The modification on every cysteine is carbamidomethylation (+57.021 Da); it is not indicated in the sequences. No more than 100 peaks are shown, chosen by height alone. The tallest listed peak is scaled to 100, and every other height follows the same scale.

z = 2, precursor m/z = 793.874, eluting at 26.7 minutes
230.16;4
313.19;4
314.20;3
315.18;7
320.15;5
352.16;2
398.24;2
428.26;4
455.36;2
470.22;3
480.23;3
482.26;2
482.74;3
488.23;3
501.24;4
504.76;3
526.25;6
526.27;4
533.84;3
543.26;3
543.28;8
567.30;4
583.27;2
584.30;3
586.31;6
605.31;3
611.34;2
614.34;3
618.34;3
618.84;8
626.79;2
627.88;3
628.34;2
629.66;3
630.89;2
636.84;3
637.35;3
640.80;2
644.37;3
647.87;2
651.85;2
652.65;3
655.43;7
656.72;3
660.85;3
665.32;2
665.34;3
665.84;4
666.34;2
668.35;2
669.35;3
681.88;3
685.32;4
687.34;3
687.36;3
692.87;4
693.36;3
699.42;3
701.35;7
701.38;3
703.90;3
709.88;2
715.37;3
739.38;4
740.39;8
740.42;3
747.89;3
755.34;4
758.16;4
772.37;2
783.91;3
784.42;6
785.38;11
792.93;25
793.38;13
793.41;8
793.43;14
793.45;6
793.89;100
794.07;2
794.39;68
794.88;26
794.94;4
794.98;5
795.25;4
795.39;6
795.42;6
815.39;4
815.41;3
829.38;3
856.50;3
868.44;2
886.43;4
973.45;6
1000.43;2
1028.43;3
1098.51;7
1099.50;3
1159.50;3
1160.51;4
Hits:
1. WAGLDASAQTTSHEL [99%]
Formula: C68H103N19O25
Theoretical neutral mass: 1585.7372 Da
Measured neutral mass: 1585.733 Da
Peaks accounted for: 398.24 -> y3, 586.31 -> y5, 687.34 -> y6, 815.39 -> y7, 886.43 -> y8, 973.45 -> y9, 1159.50 -> y11, 636.84 -> y12 2+, 665.34 -> y13 2+, 315.18 -> b3, 428.26 -> b4, 543.28 -> b5, 614.34 -> b6, 701.35 -> b7, 772.37 -> b8, 669.35 -> y6-H2O, 868.44 -> y8-H2O, 230.16 -> a2

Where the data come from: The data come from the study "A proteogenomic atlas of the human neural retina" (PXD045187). Organism: Homo sapiens. Conditions of this sample: material: neural retina; clinical group: healthy (no visual impairment). Protein cleavage by chymotrypsin. Instrument: timsTOF Pro 2. Low-resolution MS/MS; allow 0.5 m/z on fragment masses.